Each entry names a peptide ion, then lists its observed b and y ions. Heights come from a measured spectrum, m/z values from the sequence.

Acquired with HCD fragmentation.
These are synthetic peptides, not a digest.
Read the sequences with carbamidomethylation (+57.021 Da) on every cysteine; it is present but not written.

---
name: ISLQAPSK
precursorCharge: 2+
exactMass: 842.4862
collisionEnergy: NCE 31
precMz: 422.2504
mz_values: [147.113, 201.123, 234.145, 322.192, 331.198, 402.235, 530.293, 643.377, 730.409]
intensity_values: [11, 20, 7, 4, 74, 43, 19, 43, 100]
assignment: ["y1", "b2", "y2", "y6^2", "y3", "y4", "y5", "y6", "y7"]

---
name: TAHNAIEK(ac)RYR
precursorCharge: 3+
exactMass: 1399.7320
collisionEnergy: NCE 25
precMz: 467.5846
mz_values: [173.092, 175.119, 310.151, 332.698, 424.194, 453.761, 489.280, 546.301, 614.831, 650.349, 737.358]
intensity_values: [10, 2, 12, 27, 2, 6, 26, 92, 100, 8, 4]
assignment: ["b2", "y1", "b3", "y4^2", "b4", "y6^2", "y7^2", "y8^2", "y9^2", "y10^2", "b7"]

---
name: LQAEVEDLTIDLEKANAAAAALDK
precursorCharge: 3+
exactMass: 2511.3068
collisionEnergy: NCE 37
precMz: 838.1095
mz_values: [147.113, 242.150, 262.140, 313.187, 375.224, 442.230, 446.261, 517.298, 522.296, 588.335, 643.359, 659.372, 700.873, 730.409, 757.415, 799.420, 807.938, 844.452, 864.481, 898.452, 915.489, 921.994, 986.515, 1036.050, 1043.584, 1100.571, 1136.089, 1172.627, 1227.610, 1285.711, 1400.738, 1513.822, 1614.870]
intensity_values: [18, 100, 41, 28, 24, 9, 26, 21, 2, 21, 3, 15, 4, 12, 3, 2, 5, 16, 3, 3, 23, 2, 3, 2, 16, 1, 1, 11, 1, 9, 17, 7, 6]
assignment: ["y1", "b2", "y2", "b3", "y3", "b4", "y4", "y5", "y11^2", "y6", "y13^2", "y7", "y14^2", "y8", "y15^2", "b14^2", "y16^2", "y9", "y17^2", "b8", "y10", "y18^2", "y19^2", "y20^2", "y11", "y21^2", "y22^2", "y12", "b11", "y13", "y14", "y15", "y16"]

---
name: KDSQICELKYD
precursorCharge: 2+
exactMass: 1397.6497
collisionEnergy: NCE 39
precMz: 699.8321
mz_values: [244.129, 297.108, 331.161, 425.203, 459.220, 538.287, 572.304, 732.334, 861.377, 974.461]
intensity_values: [70, 100, 20, 90, 40, 20, 70, 30, 60, 30]
assignment: ["b2", "y2", "b3", "y3", "b4", "y4", "b5", "b6", "b7", "b8"]

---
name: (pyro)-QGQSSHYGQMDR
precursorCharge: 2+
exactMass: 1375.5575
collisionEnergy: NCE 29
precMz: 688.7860
mz_values: [175.119, 290.146, 297.119, 384.151, 421.186, 453.698, 497.214, 540.730, 549.245, 606.266, 608.242, 769.330, 771.306, 828.327, 906.389, 956.386, 993.421, 1080.453, 1087.426, 1202.453]
intensity_values: [42, 9, 40, 7, 17, 41, 22, 27, 12, 100, 50, 99, 28, 9, 38, 9, 15, 11, 5, 18]
assignment: ["y1", "y2", "b3", "b4", "y3", "y7^2", "y8^2", "y9^2", "y4", "y5", "b6", "y6", "b7", "b8", "y7", "b9", "y8", "y9", "b10", "b11"]

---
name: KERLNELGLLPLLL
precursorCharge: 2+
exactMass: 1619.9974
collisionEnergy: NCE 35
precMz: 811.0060
mz_values: [132.102, 245.186, 358.270, 414.246, 442.253, 455.323, 470.764, 527.306, 568.407, 583.848, 632.375, 641.373, 688.917, 745.459, 770.416, 883.500, 940.521, 1053.605, 1166.689, 1263.742, 1376.826]
intensity_values: [2, 46, 4, 4, 5, 66, 21, 67, 7, 59, 64, 4, 28, 7, 10, 9, 16, 46, 100, 4, 7]
assignment: ["y1", "y2", "y3", "b3", "b7^2", "y4", "b8^2", "b9^2", "y5", "b10^2", "b11^2", "b5", "b12^2", "b13^2", "b6", "b7", "b8", "b9", "b10", "b11", "b12"]

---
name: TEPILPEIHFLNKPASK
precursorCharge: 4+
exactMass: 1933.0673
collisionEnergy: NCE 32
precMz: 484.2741
mz_values: [147.113, 201.621, 231.098, 234.145, 305.182, 347.866, 385.561, 402.235, 452.766, 460.926, 498.621, 521.296, 530.330, 568.666, 577.838, 642.359, 644.373, 690.885, 747.427, 757.457, 803.969, 904.525, 1041.584]
intensity_values: [4, 13, 45, 13, 4, 3, 3, 40, 7, 24, 7, 18, 6, 12, 16, 9, 16, 100, 46, 19, 7, 22, 12]
assignment: ["y1", "y4^2", "b2", "y2", "y3", "y9^3", "y10^3", "y4", "y8^2", "y12^3", "y13^3", "y9^2", "y5", "y15^3", "y10^2", "y11^2", "y6", "y12^2", "y13^2", "y7", "y14^2", "y8", "y9"]

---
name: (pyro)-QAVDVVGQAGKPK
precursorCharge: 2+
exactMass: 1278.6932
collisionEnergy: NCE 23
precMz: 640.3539
mz_values: [147.113, 244.166, 282.145, 372.261, 392.737, 397.172, 429.282, 442.272, 496.240, 499.785, 500.319, 549.319, 595.309, 628.378, 652.330, 685.399, 780.389, 784.468, 851.426, 883.536, 908.447, 998.563]
intensity_values: [2, 73, 9, 6, 6, 85, 15, 56, 100, 33, 20, 14, 28, 6, 4, 67, 1, 36, 7, 5, 1, 4]
assignment: ["y1", "y2", "b3", "y3", "y8^2", "b4", "y4", "y9^2", "b5", "y10^2", "y5", "y11^2", "b6", "y6", "b7", "y7", "b8", "y8", "b9", "y9", "b10", "y10"]

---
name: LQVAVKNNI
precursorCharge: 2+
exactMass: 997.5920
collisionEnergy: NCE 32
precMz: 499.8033
mz_values: [132.102, 242.150, 246.145, 341.218, 360.188, 412.255, 434.256, 443.261, 488.283, 511.324, 587.351, 658.388, 757.457, 867.505, 885.515]
intensity_values: [3, 100, 2, 12, 7, 5, 15, 2, 36, 2, 17, 24, 28, 2, 1]
assignment: ["y1", "b2", "y2", "b3", "y3", "b4", "b8^2", "y8^2", "y4", "b5", "y5", "y6", "y7", "b8", "y8"]

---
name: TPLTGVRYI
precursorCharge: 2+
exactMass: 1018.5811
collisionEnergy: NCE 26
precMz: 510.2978
mz_values: [132.102, 199.108, 295.165, 312.192, 413.239, 444.751, 451.266, 459.774, 550.335, 607.356, 708.404, 821.488, 888.494, 918.541]
intensity_values: [26, 28, 4, 24, 17, 23, 11, 99, 10, 66, 100, 67, 16, 14]
assignment: ["y1", "b2", "y2", "b3", "b4", "b8^2", "y3", "y8^2", "y4", "y5", "y6", "y7", "b8", "y8"]

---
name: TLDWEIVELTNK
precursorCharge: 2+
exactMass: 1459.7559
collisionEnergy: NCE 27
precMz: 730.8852
mz_values: [147.113, 215.139, 261.156, 330.166, 362.203, 475.287, 516.245, 566.306, 604.330, 645.288, 703.398, 758.372, 816.483, 857.440, 945.525, 986.483, 1131.604, 1246.631]
intensity_values: [16, 58, 14, 65, 24, 22, 13, 7, 36, 20, 58, 8, 57, 4, 68, 5, 48, 100]
assignment: ["y1", "b2", "y2", "b3", "y3", "y4", "b4", "y9^2", "y5", "b5", "y6", "b6", "y7", "b7", "y8", "b8", "y9", "y10"]

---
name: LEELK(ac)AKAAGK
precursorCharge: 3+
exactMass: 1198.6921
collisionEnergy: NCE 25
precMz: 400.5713
mz_values: [147.113, 204.134, 243.134, 275.171, 346.208, 358.227, 372.177, 414.769, 474.303, 479.290, 543.811, 545.341, 715.446, 828.530]
intensity_values: [4, 8, 28, 5, 7, 18, 4, 30, 7, 83, 100, 25, 16, 6]
assignment: ["y1", "y2", "b2", "y3", "y4", "y7^2", "b3", "y8^2", "y5", "y9^2", "y10^2", "y6", "y7", "y8"]